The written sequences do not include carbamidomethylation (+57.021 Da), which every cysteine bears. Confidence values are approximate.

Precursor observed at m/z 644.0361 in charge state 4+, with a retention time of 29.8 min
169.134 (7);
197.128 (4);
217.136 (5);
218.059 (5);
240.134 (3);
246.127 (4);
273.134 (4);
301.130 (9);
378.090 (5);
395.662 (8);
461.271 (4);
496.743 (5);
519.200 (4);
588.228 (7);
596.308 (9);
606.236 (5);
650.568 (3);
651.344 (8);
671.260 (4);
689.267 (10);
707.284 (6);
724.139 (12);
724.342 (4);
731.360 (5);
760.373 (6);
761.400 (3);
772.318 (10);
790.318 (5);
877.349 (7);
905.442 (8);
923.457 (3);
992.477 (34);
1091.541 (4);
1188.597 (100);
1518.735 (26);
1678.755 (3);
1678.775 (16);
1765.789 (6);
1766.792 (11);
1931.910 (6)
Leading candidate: HYSMSTTSCGCLPVSGSYHGEKK (confidence 0.99)
Theoretical neutral mass: 2572.1145 Da; Precursor mass error: +0.3 ppm; Bonds covered: 15 of 22; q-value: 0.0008
Peaks accounted for: y4 461.271, y6 +YH 761.400, y8 +GS 905.442, y9 +S 992.477, y9^2 496.743, y10 +V 1091.541, y11 +P 1188.597, y12^2 +L 651.344, y13^2 +C 731.360, y14 +G 1518.735, y15 +C 1678.775, y16 +S 1765.789, b2 +HY 301.130, b4 +SM 519.200, b5 +S 606.236, b6 +T 707.284, b5-18 588.228, b6-18 689.267, b7-18 790.318, b7-18^2 395.662, b8-18 877.349, a2 273.134, internal PV-28 169.134, internal PV 197.128, internal CG 218.059, internal CGC 378.090, y16 iso1 1766.792

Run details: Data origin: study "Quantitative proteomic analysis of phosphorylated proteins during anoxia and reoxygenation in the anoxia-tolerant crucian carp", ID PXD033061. The biological source of the sample is Carassius carassius. The sample: material: brain; extract: phosphopeptides (TiO2 enrichment). The digest was prepared with trypsin. Spectra were acquired on Q Exactive.